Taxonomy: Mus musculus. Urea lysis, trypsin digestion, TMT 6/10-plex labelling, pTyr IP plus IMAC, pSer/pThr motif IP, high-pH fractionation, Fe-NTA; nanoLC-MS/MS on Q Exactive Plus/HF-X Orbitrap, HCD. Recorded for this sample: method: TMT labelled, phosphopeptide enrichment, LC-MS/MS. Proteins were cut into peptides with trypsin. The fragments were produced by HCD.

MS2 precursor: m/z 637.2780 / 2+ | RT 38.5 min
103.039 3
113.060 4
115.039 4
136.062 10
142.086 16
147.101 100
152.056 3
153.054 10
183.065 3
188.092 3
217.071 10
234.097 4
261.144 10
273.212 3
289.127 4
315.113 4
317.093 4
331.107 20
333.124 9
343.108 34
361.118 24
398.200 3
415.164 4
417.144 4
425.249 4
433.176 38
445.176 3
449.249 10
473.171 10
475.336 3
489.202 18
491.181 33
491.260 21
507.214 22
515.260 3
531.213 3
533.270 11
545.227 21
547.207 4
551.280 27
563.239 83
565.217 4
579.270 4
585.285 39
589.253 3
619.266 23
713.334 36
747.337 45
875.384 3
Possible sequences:
  [+42.0106]-M[+15.9949]EGLLT[+79.9663]RC[+57.0215]R - high, 90%
PTMs: acetylation on the N-terminus, oxidation on M1, phosphorylation on T6 and carbamidomethylation on C8
Molecular formula: C47H85N16O19PS2
Calculated monoisotopic mass: 1272.5356 Da
Mass error: +4.6 ppm
From protein: Probable proline--tRNA ligase, mitochondrial (Pars2, Q8CFI5)
Residues: 1-9
Precursor neutral mass: 1272.541 Da
Residues the ladder does not order: M1-L4, L5-T6, R7-R9
Fragment annotation:
y(3)	491.26
b(4)	489.20